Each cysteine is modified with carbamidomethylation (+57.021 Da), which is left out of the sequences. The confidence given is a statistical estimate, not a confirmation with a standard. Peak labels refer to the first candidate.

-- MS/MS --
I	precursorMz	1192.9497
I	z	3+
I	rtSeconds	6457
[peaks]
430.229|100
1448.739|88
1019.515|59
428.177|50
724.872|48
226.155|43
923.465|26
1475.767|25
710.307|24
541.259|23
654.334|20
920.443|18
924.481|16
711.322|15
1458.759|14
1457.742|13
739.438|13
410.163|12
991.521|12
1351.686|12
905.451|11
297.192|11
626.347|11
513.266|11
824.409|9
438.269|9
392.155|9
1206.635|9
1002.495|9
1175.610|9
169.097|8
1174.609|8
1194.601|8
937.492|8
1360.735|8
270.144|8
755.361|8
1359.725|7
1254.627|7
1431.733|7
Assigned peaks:
y_4	430.229
y_15	1448.739
internal PAGSD	428.177
y_15++	724.872
internal PK	226.155
b_10	923.465
b_16	1475.767
internal PAGSDL	541.259
b_16-H2O	1457.742
y_7	739.438
y_14	1351.686
internal PKA	297.192
b_5	438.269
b_13-H2O isotope	1175.610
internal PA	169.097
b_13-H2O	1174.609
internal PAT	270.144
y_13	1254.627
y_15-NH3	1431.733
Proposed sequence: LGVPAPATSEPATPSVPAGSDLLPPSAGDNAPLVPKAD (uncertain)
Precursor neutral mass: 3575.827 Da

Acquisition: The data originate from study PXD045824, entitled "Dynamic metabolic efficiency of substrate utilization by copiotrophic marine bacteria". The study covers Alteromonas macleodii and Ruegeria pomeroyi DSS-3. Recorded for this sample: strain: DSS-3; material: cells; medium: acetate. Proteins were subjected to digestion with trypsin. Measured on Orbitrap Fusion.